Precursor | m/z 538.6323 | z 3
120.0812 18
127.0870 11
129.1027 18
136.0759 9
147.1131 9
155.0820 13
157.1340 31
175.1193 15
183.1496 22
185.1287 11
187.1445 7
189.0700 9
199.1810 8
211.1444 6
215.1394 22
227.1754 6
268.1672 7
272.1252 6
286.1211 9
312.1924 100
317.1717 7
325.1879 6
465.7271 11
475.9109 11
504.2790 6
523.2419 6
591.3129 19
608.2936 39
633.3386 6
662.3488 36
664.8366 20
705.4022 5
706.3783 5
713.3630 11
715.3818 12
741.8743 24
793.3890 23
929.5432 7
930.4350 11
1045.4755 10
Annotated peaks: 147.11: y1 +K | 929.54: y9 | 715.38: y13^2 | 185.13: b2 +AL | 129.10: y1-18 | 706.38: y13-18^2 | 157.13: a2
Candidate: ALEEELAGLKNVAEK [0.60] or other [0.40]
Measured neutral mass: 1612.875 Da
Looks chimeric with: MGPLGLDHMASSIER, 3+, precursor 538.60. Ions: 175.12: y1 | 189.07: b2 | 286.12: b3 | 504.28: y4 | 591.31: y5 | 662.35: y6 | 793.39: y7 | 1045.48: y9

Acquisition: The sample derives from Mus musculus. Proteins were proteolysed with trypsin. For these measurements the instrument was Q Exactive Plus and fragmentation was done by HCD.